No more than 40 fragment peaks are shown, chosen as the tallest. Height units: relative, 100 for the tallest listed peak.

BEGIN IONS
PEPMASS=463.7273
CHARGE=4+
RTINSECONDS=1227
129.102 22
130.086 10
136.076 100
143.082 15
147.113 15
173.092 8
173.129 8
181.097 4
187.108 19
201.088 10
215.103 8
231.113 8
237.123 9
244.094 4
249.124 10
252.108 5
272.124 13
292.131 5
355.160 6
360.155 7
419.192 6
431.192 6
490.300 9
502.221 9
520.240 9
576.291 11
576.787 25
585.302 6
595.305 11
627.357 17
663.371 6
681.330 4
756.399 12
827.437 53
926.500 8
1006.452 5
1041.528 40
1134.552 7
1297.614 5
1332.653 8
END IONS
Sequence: AAEFTYQDVAEHNTKK - confident, 99%
Modifications: none; Elemental formula: C81H122N22O28; Calculated mass: 1850.8799 Da; Mass error: +0.1 ppm; Matched intensity: 84%; Organism: Sordaria macrospora; Observed mass: 1850.880 Da; Order not fixed by the main ion series: N13-K15
Identified fragments: y1 (147.11); y4 (490.30); y5 (627.36); y6 (756.40); y7 (827.44); y8 (926.50); y9 (1041.53); y10(2+) (585.30); y11 (1332.65); b2 (143.08); b3 (272.12); b4 (419.19); b5 (520.24); y1-H2O (129.10); y1-NH3 (130.09); y10-H2O(2+) (576.29); y10-NH3(2+) (576.79); int. AE-CO (173.09); int. DV-CO (187.11); int. AE (201.09); int. DV (215.10); int. FT-H2O (231.11); int. QD (244.09); int. FT (249.12); int. HN (252.11); int. YQ (292.13); Y immonium (136.08)

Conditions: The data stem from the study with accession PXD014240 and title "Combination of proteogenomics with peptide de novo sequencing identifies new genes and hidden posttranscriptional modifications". Sample species: Sordaria macrospora. Sample conditions: strain: R19027 (wild type); genotype: wild type; genome: PRJNA391581; material: mycelium; time: 7 days; medium: BMM liquid medium; method: trypsin digestion, pH 8. Digest: trypsin.